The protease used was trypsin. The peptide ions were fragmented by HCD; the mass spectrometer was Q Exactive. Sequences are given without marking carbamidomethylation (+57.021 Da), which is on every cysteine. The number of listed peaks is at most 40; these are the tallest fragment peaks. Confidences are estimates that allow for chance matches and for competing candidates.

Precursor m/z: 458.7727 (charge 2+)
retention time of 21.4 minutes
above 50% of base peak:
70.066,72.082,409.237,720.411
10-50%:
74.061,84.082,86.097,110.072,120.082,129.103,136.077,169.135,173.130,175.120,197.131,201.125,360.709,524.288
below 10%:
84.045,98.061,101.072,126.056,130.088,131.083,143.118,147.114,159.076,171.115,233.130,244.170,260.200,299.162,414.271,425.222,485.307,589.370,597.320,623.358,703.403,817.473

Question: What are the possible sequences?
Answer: VPPVVYSR (prob. 0.99)

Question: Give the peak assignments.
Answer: 175.120: y1 +R, 425.222: y3 +YS, 524.288: y4 +V, 623.358: y5 +V, 720.411: y6 +P, 360.709: y6^2, 817.473: y7 +P, 409.237: y7^2, 197.131: b2 +VP, 169.135: a2, 70.066: immonium P, 72.082: immonium V, 136.077: immonium Y

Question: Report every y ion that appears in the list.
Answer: y1, y3, y4, y5, y6 and y7.

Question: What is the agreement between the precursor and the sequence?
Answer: Since the calculated m/z is 458.7662, the error works out to +14.2 ppm.

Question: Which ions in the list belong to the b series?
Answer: b2.

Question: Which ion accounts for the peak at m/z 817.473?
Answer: The signal at m/z 817.473 corresponds to y7, namely the last 7 residues (PPVVYSR), charge 1+.